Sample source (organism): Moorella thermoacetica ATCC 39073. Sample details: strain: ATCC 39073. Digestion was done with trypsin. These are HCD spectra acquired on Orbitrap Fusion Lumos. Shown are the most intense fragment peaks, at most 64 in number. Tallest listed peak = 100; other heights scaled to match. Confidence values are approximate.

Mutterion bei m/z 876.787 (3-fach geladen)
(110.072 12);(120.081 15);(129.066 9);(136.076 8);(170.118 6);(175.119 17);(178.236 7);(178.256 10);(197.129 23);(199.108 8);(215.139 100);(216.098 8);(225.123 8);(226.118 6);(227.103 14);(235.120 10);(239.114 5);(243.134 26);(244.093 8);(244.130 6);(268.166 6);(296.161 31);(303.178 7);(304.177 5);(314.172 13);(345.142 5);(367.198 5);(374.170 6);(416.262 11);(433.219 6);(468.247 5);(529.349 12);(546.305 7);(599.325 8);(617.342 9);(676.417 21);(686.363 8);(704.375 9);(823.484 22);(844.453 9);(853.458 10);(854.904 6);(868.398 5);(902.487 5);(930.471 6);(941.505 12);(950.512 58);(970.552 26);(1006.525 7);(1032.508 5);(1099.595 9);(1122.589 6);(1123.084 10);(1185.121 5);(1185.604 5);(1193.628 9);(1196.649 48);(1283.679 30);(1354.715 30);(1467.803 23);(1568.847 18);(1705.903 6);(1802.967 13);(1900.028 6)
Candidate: EIAATNEPPHTLASPEFFFLLQR, probability 99%
Theoretical neutral mass: 2627.3384 Da
Matched intensity: 82%
Bond coverage: 18 of 22
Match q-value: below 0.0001
Precursor neutral mass: 2627.339 Da
Order not shown by the fragments: E1-I2, A4-E7
Assignments: 110.072 imm H; 120.081 imm F; 175.119 y1; 199.108 internal EP-CO; 215.139 a2; 216.098 internal TN; 225.123 b2-H2O; 226.118 internal AAT-H2O; 227.103 internal EP; 235.120 internal PH; 239.114 internal HT; 243.134 b2; 244.093 internal NE; 244.130 internal AAT; 296.161 b3-H2O; 303.178 y2; 314.172 b3; 345.142 internal TNE; 367.198 b4-H2O; 374.170 internal PEF; 416.262 y3; 433.219 internal PPHT; 468.247 b5-H2O; 529.349 y4; 546.305 internal PPHTL; 617.342 internal PPHTLA; 676.417 y5; 823.484 y6; 844.453 y14-H2O^2; 853.458 y14^2; 941.505 y16-H2O^2; 950.512 y16^2; 970.552 y7; 1006.525 y17-NH3^2; 1099.595 y8; 1196.649 y9; 1283.679 y10; 1354.715 y11; 1467.803 y12; 1568.847 y13; 1705.903 y14; 1802.967 y15; 1900.028 y16